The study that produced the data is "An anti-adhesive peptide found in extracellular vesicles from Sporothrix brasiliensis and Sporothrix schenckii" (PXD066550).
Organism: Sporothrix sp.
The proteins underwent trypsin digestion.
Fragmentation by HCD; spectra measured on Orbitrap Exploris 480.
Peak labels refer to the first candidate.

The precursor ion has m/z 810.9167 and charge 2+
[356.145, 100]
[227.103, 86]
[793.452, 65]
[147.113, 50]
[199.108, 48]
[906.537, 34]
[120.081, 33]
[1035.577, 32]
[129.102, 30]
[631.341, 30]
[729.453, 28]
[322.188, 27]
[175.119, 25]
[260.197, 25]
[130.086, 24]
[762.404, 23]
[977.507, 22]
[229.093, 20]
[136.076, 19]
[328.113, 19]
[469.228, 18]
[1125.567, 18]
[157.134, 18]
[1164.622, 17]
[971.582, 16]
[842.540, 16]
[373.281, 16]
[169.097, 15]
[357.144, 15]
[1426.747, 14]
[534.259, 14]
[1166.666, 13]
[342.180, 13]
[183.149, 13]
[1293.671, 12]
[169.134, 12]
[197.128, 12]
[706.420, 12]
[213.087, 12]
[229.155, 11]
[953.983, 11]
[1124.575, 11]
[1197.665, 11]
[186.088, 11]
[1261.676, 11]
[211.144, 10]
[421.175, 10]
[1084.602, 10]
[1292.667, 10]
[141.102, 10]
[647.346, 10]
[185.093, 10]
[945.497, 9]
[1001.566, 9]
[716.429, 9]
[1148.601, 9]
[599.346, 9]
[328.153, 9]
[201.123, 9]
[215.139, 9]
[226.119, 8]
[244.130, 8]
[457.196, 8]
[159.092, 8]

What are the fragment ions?
* 356.15 = int(PEE)
* 793.45 = y(7)
* 147.11 = y(1)
* 906.54 = y(8)
* 120.08 = immonium F
* 1035.58 = y(9)
* 129.10 = y(1)-H2O
* 631.34 = y(11)++
* 729.45 = y(7)-CH4SO
* 260.20 = y(2)
* 130.09 = y(1)-NH3
* 469.23 = int(PEEI)
* 1164.62 = y(10)
* 971.58 = y(9)-CH4SO
* 842.54 = y(8)-CH4SO
* 373.28 = y(3)
* 706.42 = y(6)
* 1261.68 = y(11)
* 421.18 = int(SSM[Oxidation]V)
* 599.35 = y(11)-CH4SO++
* 328.15 = int(TPE)
* 457.20 = int(TPEE)

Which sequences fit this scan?
[Gln->pyro-Glu]-QFTPEEISSM[Oxidation]VLIK
Probability: 99%
Close rivals: none

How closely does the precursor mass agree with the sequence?
Against the calculated m/z of 810.9131, the error is +4.4 ppm.

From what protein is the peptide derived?
Hsp70 chaperone (SSA2, A0ABP0AWU8, Sporothrix eucalyptigena), residues 111 to 124 (not unique: other genes encoding it, 1).